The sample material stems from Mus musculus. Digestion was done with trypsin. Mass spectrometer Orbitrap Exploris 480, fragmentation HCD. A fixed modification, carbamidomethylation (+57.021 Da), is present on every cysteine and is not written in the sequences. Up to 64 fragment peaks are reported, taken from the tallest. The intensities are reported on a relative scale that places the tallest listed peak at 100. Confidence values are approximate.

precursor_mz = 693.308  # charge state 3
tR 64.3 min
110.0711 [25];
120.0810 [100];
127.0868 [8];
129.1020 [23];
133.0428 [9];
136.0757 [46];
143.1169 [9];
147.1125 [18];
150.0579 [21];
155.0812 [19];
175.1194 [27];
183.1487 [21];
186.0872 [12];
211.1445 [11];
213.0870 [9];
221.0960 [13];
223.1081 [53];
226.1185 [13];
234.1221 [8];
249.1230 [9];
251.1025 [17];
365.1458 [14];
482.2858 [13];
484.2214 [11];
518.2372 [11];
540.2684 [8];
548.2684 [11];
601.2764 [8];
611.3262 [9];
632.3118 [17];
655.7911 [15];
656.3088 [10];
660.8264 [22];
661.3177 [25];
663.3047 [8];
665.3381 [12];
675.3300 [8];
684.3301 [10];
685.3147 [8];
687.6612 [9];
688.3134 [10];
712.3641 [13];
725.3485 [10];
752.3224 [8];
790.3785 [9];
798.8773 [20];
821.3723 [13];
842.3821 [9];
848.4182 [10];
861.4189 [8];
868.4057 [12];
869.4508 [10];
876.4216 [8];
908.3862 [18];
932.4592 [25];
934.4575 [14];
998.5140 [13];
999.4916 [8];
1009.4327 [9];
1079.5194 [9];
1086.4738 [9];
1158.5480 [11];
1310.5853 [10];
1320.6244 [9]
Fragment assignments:
y1 +M	150.0579
y2 +A	221.0960
y6	663.3047
y8 +GT	821.3723
y9 +S	908.3862
y10 +T	1009.4327
y13 +PGF	1310.5853
y13²⁺	655.7911
b2 +SY	251.1025
b3 +N	365.1458
a2	223.1081
int NFQQ	518.2372
imm H	110.0711
imm F	120.0810
imm Y	136.0757
Candidate sequences:
* SYNFQQPGFTSGTGHFTAM - firm, 99%
Theoretical neutral mass: 2076.9000 Da | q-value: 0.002 | Observed mass: 2076.902 Da | Peptide ends: one end was not made by the enzyme | Order taken from the database: S1-Y2, F4-Q6, P7-F9, G12-T13, G14-T17